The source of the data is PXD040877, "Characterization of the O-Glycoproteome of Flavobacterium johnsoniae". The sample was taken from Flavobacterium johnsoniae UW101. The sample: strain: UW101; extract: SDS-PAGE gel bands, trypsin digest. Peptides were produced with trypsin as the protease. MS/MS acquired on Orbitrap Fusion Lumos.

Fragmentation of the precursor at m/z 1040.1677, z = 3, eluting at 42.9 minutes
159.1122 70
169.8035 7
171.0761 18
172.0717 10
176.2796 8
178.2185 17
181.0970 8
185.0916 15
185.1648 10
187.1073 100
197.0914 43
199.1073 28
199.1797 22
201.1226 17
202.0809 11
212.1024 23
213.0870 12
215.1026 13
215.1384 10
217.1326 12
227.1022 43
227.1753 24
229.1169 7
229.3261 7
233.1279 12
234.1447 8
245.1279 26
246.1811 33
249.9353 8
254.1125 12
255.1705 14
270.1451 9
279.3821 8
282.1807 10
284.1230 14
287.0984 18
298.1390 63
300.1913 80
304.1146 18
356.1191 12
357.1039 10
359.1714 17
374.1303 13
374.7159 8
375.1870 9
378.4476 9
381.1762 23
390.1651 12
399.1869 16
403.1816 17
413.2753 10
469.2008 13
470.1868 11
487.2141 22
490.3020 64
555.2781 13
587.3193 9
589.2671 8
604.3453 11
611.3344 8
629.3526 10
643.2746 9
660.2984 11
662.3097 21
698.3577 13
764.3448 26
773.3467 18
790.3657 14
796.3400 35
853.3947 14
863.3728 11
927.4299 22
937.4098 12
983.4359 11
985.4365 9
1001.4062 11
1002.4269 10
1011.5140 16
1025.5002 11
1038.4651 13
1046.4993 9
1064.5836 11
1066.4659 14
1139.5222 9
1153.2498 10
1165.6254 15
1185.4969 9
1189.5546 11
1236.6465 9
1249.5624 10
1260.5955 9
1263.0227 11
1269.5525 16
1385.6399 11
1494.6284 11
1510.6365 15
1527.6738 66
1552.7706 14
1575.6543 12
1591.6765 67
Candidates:
- SVILSNGDILTSDVLPYEM(+15.99)QHQAENNSK: 90%
Molecular formula: C132H212N36O49S | Backbone bonds with an ion: 9 of 27 | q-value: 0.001 | Protein's organism: Flavobacterium johnsoniae | Observed mass: 3117.481 Da | Residues whose order the peaks leave open: S1-V2, S5-L15, Y17-Q20, A23-N26, S27-K28
Fragment matches:
mz,ion
234.14,y2
662.31,y6
790.37,y7
927.43,y8
1494.63,y12
1591.68,y13
796.34,y13(2+)
187.11,b2
300.19,b3
413.28,b4
773.35,y7-17
1038.47,y9-17
1185.50,y10-17
1527.67,y13-64
764.34,y13-64(2+)
282.18,b3-18
159.11,a2
287.10,int NGD
304.11,int TSD
374.13,int SNGD
390.17,int PYE
403.18,int TSDV